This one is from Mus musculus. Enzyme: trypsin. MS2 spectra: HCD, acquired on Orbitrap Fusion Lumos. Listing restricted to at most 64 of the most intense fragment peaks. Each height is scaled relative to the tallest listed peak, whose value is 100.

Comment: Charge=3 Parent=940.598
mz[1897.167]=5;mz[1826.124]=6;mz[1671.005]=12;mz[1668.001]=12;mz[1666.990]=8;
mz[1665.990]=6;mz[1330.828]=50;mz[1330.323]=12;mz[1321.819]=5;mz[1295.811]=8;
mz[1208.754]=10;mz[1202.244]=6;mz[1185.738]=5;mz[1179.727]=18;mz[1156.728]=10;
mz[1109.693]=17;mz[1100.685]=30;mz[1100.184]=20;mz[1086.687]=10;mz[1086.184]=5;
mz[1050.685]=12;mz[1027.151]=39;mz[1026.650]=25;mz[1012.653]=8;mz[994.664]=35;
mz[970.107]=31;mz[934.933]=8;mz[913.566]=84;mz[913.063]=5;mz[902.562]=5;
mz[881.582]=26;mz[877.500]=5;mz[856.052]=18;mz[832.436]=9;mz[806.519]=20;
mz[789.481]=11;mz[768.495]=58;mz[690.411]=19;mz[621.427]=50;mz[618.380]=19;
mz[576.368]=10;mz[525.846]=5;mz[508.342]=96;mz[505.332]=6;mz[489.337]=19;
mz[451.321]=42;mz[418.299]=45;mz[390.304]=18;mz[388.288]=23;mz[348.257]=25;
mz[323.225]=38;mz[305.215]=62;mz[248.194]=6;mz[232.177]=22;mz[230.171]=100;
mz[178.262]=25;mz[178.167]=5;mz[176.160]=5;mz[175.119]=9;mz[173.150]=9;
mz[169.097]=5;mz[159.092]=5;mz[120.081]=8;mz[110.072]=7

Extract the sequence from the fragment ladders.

The precursor is at m/z 940.598, its charge is 3+, and its neutral mass is 2818.772 Da.

We read the y series from the C-terminus, starting from water plus a proton (19.018):
y1 451.321: +432.303 = K(+304.21)
y2 508.342: +57.021 = G
y3 621.427: +113.085 = L/I
y4 768.495: +147.068 = F
y5 881.582: +113.087 = L/I
y6 994.664: +113.082 = L/I
y7 1109.693: +115.029 = D
y8 1208.754: +99.061 = V
From the end of the y ladder to the whole peptide (MH+): 1611.03 = an unread stretch

Starting from a proton (1.007), the b series reads from the N-terminus:
b1 418.299: +417.292 = L/I with the terminal +304.21
b2 489.337: +71.038 = A
b3 618.380: +129.043 = E
b4 1050.685: +432.305 = K(+304.21)
b5 1179.727: +129.042 = E
b 1826.124: +646.397 = an unread stretch

Joining the ladders at b 1179.727 and y 1208.754: 432.31 = K(+304.21)

The matching sequence is [TMTpro]-LAEK[TMTpro]EK[TMTpro]VDLLFLGK[TMTpro], which has a calculated mass of 2818.768 Da. The steps do not tell L from I, so the letters chosen there are not shown by the ladders.

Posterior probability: 99%
Peaks accounted for: 508.342 y2, 913.566 b8++, 305.215 tag ion, 768.495 y4, 621.427 y3, 418.299 b1, 451.321 y1, 1027.151 b10++ M+1, 994.664 y6, 970.107 b9++, 1100.685 b11++ M+1, 881.582 y5, 1026.650 b10++, 806.519 b6++, 1100.184 b11++, 618.380 b3, 489.337 b2, 390.304 a1, 856.052 b7++, 1179.727 b5, 1109.693 y7, 1050.685 b4, 1208.754 y8, 1156.728 b12++, 120.081 immonium F, 1826.124 b8, 525.846 b4++